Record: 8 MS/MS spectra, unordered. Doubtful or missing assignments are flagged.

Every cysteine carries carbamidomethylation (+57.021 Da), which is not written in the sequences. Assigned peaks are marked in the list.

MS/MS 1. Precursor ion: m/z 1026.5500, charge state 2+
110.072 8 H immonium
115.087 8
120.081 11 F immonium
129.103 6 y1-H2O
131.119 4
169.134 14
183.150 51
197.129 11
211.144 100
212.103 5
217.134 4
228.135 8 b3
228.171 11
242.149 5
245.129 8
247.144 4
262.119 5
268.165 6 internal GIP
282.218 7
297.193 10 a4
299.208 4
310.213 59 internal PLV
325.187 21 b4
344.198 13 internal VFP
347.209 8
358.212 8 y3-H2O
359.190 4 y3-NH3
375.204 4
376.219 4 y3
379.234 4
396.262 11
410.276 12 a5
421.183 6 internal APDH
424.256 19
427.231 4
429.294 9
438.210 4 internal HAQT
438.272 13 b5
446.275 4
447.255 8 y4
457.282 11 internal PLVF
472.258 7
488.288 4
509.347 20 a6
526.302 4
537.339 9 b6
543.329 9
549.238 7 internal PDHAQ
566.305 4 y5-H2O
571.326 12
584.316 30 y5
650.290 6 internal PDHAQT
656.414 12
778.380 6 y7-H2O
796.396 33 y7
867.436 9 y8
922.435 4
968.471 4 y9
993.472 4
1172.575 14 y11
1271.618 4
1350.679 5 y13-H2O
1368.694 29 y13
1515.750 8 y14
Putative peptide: GGIPLVFPVFGTAPDHAQTK
ID confidence: 0.99
Modified residues: none | Calculated monoisotopic mass: 2051.0840 Da | Share of listed intensity explained: 52% | Bond coverage: 12 of 19 | From protein: Glucose-6-phosphate 1-epimerase (NCU02786, V5IRA9)

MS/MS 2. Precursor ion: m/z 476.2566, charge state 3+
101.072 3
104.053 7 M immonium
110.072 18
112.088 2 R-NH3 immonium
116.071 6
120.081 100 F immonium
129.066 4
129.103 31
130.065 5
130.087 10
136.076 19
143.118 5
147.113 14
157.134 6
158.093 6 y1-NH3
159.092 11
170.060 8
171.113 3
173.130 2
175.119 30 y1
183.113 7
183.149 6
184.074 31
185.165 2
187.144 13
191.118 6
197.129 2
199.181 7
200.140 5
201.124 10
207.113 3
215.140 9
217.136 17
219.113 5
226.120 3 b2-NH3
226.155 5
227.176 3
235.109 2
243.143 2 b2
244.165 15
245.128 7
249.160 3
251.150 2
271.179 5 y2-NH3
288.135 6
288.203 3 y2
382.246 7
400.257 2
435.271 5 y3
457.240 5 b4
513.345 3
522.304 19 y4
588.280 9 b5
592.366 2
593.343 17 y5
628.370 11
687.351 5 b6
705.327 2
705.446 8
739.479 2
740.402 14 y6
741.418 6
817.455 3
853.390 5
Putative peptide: NKVDMVFASFIR
ID confidence: 0.99
Modified residues: none | Calculated monoisotopic mass: 1425.7439 Da | Share of listed intensity explained: 39% | Bond coverage: 9 of 11 | From protein: Pyruvate kinase (ace-8, Q7RVA8)

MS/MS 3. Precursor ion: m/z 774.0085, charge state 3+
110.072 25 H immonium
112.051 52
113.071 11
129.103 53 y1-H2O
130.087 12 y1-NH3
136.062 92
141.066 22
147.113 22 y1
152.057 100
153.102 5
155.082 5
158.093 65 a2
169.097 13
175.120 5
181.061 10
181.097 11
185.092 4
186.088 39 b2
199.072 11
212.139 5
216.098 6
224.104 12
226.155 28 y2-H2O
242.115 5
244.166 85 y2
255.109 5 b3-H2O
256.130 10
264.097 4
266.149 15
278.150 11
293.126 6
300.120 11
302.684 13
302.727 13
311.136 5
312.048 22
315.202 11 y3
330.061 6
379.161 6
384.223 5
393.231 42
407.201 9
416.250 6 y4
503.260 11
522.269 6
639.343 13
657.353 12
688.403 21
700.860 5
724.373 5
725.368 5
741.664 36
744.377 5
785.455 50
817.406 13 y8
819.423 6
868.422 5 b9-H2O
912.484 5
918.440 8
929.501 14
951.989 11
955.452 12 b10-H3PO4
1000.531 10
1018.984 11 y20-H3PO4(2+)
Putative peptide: NASTDALRGS(ph)PDHTTNGETAPK
ID confidence: 0.45
Also possible: NAS(ph)TDALRGSPDHTTNGETAPK (0.30); NAST(ph)DALRGSPDHTTNGETAPK (0.15); something unlisted (0.10)
The peaks do not settle the modification site.
From protein: Bud site selection protein 7 (NCU04511, Q7RY52)

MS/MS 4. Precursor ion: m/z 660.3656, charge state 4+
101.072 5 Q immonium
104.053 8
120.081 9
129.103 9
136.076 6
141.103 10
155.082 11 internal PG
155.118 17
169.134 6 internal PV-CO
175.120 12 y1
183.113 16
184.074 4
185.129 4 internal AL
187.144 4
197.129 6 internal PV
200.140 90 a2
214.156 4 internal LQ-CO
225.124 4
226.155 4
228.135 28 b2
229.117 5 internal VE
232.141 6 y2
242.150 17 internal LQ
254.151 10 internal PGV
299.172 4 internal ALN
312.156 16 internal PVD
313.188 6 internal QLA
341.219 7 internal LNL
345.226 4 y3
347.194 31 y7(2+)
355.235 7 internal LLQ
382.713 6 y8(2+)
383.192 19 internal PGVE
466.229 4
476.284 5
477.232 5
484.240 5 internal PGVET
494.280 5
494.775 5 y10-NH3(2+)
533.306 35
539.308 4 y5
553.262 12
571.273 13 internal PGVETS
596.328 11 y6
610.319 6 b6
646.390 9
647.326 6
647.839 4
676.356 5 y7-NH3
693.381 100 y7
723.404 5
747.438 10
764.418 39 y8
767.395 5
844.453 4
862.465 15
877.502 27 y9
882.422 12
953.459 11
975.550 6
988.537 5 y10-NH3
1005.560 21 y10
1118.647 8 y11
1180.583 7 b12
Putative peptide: NIPGVETSPVDALNLLQLAPGGHLGR
ID confidence: 0.99
Modified residues: none | Calculated monoisotopic mass: 2637.4238 Da | Share of listed intensity explained: 70% | Bond coverage: 13 of 25 | From protein: 60S ribosomal protein L4-A (NCU03757, Q1K7B7)

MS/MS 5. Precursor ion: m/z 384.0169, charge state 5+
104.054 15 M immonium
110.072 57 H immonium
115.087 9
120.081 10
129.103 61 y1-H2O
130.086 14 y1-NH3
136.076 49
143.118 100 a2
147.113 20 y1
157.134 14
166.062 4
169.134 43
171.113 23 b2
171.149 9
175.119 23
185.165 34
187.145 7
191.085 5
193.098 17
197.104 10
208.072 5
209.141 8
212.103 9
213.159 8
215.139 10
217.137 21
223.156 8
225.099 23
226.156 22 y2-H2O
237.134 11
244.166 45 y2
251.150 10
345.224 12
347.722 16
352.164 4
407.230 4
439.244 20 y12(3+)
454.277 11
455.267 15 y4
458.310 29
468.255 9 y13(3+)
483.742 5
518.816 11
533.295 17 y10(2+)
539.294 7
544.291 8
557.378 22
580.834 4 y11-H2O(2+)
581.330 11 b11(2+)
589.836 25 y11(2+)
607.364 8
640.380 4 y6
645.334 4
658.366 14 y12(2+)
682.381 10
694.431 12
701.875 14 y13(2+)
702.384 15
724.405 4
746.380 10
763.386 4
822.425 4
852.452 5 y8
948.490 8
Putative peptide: AVVLMSHLGRPDGKPNPK
ID confidence: 0.99
Modified residues: none | Calculated monoisotopic mass: 1915.0462 Da | Share of listed intensity explained: 47% | Bond coverage: 11 of 17 | From protein: Phosphoglycerate kinase (pgk-1, P38667)

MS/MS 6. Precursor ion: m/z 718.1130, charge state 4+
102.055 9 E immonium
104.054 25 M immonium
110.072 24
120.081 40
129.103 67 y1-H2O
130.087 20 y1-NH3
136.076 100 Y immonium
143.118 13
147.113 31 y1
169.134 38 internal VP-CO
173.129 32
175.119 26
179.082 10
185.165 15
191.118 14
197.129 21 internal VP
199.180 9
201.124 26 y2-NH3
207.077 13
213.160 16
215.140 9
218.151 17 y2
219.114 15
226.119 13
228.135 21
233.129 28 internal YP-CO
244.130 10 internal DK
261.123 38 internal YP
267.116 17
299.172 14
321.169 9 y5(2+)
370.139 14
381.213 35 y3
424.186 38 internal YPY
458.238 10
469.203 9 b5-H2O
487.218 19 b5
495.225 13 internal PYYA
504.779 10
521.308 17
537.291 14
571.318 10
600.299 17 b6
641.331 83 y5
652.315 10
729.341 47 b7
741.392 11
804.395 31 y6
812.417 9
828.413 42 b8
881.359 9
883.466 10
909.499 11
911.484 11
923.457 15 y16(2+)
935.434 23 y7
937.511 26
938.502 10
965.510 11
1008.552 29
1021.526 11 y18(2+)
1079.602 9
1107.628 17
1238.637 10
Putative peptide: AGDKDLEVPVAVRPTSEAVMYPYYAK
ID confidence: 0.90
Modified residues: none | Calculated monoisotopic mass: 2868.4368 Da | Share of listed intensity explained: 59% | Bond coverage: 11 of 25 | From protein: proline--tRNA ligase (NCU04449, Q7RWB7)

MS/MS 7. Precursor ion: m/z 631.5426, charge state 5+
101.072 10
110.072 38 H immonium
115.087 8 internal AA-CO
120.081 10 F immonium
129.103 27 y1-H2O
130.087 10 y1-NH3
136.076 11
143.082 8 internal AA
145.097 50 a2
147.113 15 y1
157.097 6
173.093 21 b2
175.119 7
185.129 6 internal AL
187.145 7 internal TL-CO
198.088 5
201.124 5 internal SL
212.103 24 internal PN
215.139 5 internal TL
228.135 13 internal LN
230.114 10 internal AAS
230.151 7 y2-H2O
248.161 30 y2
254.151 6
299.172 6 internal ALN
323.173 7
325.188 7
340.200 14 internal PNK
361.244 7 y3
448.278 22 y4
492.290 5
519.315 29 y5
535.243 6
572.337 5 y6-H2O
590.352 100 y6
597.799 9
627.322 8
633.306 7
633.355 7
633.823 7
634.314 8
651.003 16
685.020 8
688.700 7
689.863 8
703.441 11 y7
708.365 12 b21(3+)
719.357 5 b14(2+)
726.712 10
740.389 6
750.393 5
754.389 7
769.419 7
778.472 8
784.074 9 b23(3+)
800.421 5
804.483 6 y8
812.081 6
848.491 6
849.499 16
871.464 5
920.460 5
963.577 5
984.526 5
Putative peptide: TAPNKFEALAAHDALVHAHGALNTLAASLTK
ID confidence: 0.90
Modified residues: none | Calculated monoisotopic mass: 3152.6731 Da | Share of listed intensity explained: 67% | Bond coverage: 11 of 30 | From protein: fumarate hydratase (tca-14, Q7S3Z6)

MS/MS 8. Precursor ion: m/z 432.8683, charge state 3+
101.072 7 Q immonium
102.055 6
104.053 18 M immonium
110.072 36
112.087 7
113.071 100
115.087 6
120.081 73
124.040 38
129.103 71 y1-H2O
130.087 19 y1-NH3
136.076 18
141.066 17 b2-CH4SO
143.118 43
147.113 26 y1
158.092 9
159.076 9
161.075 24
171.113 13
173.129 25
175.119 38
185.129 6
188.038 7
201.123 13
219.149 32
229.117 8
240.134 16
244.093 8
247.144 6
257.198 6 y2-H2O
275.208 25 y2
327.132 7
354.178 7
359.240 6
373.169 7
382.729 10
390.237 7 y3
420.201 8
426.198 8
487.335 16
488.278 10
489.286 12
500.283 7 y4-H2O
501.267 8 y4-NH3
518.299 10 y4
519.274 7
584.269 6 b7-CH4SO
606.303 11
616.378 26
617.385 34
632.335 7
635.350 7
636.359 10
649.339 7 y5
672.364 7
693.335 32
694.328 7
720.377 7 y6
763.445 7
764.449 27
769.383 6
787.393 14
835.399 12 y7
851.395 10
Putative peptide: GM(ox)GSIDAMQDKK
ID confidence: 0.85
Also possible: something unlisted (0.15)
Modified residues: oxidation on M2 | Calculated monoisotopic mass: 1295.5850 Da | Share of listed intensity explained: 23% | Bond coverage: 7 of 11 | From protein: Inosine-5'-monophosphate dehydrogenase (NCU03117, Q7SFX7)

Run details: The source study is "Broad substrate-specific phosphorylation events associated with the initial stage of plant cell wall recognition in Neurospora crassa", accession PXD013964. Taxonomy: Neurospora crassa. Proteolytic enzyme: trypsin. The spectra were recorded on Q Exactive.